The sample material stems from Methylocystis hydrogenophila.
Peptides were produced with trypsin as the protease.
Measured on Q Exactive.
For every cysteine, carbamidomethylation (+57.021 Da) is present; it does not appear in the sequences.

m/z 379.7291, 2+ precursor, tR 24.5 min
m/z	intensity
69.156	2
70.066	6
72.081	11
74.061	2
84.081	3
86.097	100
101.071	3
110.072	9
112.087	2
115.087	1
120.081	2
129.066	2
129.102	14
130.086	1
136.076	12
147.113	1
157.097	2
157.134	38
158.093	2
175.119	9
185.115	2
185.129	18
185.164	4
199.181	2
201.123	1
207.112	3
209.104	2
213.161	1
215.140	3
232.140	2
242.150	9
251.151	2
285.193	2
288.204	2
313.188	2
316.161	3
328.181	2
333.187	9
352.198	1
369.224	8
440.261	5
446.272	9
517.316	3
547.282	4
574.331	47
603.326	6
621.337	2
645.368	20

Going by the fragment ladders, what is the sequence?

The precursor is at m/z 379.7291, its charge is 2+, and its neutral mass is 757.444 Da.

y series, C-terminal end first, starting from the mass of water plus a proton (19.018):
y1 175.119: +156.101 = R
y2 232.140: +57.021 = G
y3 333.187: +101.047 = T
y4 446.272: +113.085 = L/I
y? 574.331: +128.059 = a gap that fits Q, or A + G (order open)
y? 645.368: +71.037 = A
Delta mass, final y ion to intact peptide (MH+): 113.08 = L/I

The b ions, taken from the N-terminus, build up from a proton (1.007):
b2 185.129: +184.122 = a gap that fits A + L/I (order open)
b3 242.150: +57.021 = G
b4 313.188: +71.038 = A

The matched sequence, LAGAITGR, has a theoretical mass of 757.445 Da. These steps cannot tell L from I.

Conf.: high, 99%
Peak assignments:
ion	m/z
immonium T	74.061
immonium L/I	86.097
int AG-CO	101.071
immonium R-NH3	112.087
int AG	129.066
a2+	157.134
y1-NH3+	158.093
y1+	175.119
b2+	185.129
int IT	215.140
y2+	232.140
b3+	242.150
a4+	285.193
b4+	313.188
y3-NH3+	316.161
y3+	333.187
y4+	446.272
y6+	574.331
y7+	645.368